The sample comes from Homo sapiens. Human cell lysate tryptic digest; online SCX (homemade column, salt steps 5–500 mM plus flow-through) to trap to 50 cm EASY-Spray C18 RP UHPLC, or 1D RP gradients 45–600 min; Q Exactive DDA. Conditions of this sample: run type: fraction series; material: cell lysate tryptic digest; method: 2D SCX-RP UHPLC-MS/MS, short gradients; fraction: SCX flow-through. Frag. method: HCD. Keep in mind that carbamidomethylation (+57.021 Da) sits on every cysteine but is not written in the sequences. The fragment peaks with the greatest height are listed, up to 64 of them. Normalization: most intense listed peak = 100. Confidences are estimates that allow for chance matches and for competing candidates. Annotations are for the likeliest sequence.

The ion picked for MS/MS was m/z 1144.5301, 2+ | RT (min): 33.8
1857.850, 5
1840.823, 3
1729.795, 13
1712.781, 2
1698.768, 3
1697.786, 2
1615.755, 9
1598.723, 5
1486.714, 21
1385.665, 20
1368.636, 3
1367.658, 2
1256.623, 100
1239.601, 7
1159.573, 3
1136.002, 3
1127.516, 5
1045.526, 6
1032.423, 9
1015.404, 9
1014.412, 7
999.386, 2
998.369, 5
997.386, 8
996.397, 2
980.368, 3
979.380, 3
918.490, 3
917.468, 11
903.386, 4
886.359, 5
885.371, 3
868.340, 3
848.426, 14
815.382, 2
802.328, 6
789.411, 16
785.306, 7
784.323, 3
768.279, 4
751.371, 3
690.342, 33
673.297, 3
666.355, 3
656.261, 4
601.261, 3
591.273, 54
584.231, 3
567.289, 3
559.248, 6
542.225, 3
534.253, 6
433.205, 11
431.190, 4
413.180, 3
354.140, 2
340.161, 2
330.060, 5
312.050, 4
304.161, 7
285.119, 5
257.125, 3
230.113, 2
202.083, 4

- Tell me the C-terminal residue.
  R, arginine.

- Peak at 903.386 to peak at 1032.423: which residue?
  The gap equals 129.037 and corresponds to glutamate (E), which has a residue mass of 129.043.

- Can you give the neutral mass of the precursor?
  By the relation M = (m/z − 1.00728) × 2, M is 2287.046 Da.

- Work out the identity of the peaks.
  304.161,y2
433.205,y3
534.253,y4
591.273,y5
690.342,y6
789.411,y7
917.468,y8
1045.526,y9
1159.573,y10
1256.623,y11
1385.665,y12
1486.714,y13
1615.755,y14
1729.795,y15
1857.850,y16
202.083,b2
431.190,b4
559.248,b5
673.297,b6
802.328,b7
903.386,b8
1032.423,b9
1697.786,b15
1239.601,y11-NH3
1367.658,y12-H2O
1368.636,y12-NH3
1712.781,y15-NH3
1840.823,y16-NH3
285.119,b3-H2O
413.180,b4-H2O
542.225,b5-NH3
656.261,b6-NH3
784.323,b7-H2O
785.306,b7-NH3
885.371,b8-H2O
886.359,b8-NH3
1014.412,b9-H2O
1015.404,b9-NH3
1136.002,parent-NH3(2+)
230.113,int. TQ
257.125,int. QQ
340.161,int. PNQ
567.289,int. PNQQV
666.355,int. PNQQVV

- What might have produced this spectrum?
  NSTQQNETEPNQQVVGTEER (confidence 99%)

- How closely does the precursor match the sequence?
  Compared with the calculated m/z (1144.5229), the error amounts to +6.3 ppm.

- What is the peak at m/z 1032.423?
  Peak m/z 1032.423 -> b9: the first 9 residues (NSTQQNETE), charge 1+.